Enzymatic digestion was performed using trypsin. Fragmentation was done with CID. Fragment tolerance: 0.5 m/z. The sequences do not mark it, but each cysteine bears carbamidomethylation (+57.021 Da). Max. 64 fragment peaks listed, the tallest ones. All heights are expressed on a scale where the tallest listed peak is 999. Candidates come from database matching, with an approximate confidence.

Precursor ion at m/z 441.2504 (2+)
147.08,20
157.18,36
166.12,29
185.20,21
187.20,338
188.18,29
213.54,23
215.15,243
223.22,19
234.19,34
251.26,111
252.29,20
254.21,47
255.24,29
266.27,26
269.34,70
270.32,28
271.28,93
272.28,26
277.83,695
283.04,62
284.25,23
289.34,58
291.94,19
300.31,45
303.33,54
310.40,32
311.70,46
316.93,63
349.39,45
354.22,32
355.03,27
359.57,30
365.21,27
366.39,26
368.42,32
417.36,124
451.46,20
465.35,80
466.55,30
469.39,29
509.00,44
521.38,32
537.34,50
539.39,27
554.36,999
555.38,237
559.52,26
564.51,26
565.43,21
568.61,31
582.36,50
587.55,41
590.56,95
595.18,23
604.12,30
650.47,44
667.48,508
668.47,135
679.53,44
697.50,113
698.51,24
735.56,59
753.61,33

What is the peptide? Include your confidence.
TLIHNRQ
Match probability: 0.95

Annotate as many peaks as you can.
554.36 [y4+]; 277.83 [y4++]; 667.48 [y5+]; 187.20 [a2+]; 215.15 [b2+]; 555.38 [y4+ isotope]; 668.47 [y5+ isotope]; 417.36 [y3+]; 465.35 [b4+]; 735.56 [b6+]; 303.33 [y2+]; 537.34 [y4-NH3+]; 300.31 [a3+]; 650.47 [y5-NH3+]; 310.40 [b3-H2O+]; 147.08 [y1+]

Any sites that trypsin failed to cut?
The count is 1, after R6.

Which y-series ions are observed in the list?
y1, y2, y3, y4 and y5.

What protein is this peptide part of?
Uncharacterized protein (B9G79_12215, A0A1Z3NA14, Bdellovibrio bacteriovorus), residues 140 to 146.